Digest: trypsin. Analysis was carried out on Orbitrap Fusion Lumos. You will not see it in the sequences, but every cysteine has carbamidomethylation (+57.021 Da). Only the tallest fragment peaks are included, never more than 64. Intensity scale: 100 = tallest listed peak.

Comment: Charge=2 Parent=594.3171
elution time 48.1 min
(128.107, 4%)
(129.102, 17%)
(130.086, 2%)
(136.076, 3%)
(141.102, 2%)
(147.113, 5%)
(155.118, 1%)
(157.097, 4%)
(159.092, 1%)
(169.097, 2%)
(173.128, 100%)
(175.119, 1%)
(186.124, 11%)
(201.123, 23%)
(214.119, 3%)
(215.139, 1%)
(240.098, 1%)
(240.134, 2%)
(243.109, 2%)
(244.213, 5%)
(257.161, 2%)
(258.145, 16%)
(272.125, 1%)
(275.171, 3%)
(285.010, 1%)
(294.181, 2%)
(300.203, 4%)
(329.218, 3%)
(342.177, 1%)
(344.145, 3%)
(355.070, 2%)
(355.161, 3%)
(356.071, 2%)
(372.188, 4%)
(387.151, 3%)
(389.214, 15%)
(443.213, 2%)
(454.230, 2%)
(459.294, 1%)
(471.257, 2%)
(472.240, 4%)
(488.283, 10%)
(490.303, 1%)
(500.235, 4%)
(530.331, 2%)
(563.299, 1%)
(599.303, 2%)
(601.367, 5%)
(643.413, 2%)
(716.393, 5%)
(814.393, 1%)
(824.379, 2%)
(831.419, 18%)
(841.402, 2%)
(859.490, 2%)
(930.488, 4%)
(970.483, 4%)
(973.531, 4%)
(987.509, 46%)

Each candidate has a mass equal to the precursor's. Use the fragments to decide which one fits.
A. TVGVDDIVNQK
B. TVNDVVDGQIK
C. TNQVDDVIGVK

Answer A: TVGVDDIVNQK.

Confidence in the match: 0.99
Matched peaks:
| m/z | ion |
|---|---|
| 129.102 | y1-H2O |
| 130.086 | y1-NH3 |
| 147.113 | y1 |
| 157.097 | internal-VG |
| 173.128 | a2 |
| 186.124 | internal-VN-CO |
| 201.123 | b2 |
| 214.119 | internal-VN |
| 240.134 | b3-H2O |
| 243.109 | internal-NQ |
| 257.161 | y2-H2O |
| 258.145 | b3 |
| 272.125 | internal-GVD |
| 275.171 | y2 |
| 342.177 | internal-VNQ |
| 344.145 | internal-DDI |
| 372.188 | y3-NH3 |
| 387.151 | internal-GVDD |
| 389.214 | y3 |
| 443.213 | internal-VDDI |
| 454.230 | b5-H2O |
| 471.257 | y4-NH3 |
| 472.240 | b5 |
| 488.283 | y4 |
| 601.367 | y5 |
| 716.393 | y6 |
| 814.393 | y7-NH3 |
| 831.419 | y7 |
| 930.488 | y8 |
| 970.483 | y9-NH3 |
| 987.509 | y9 |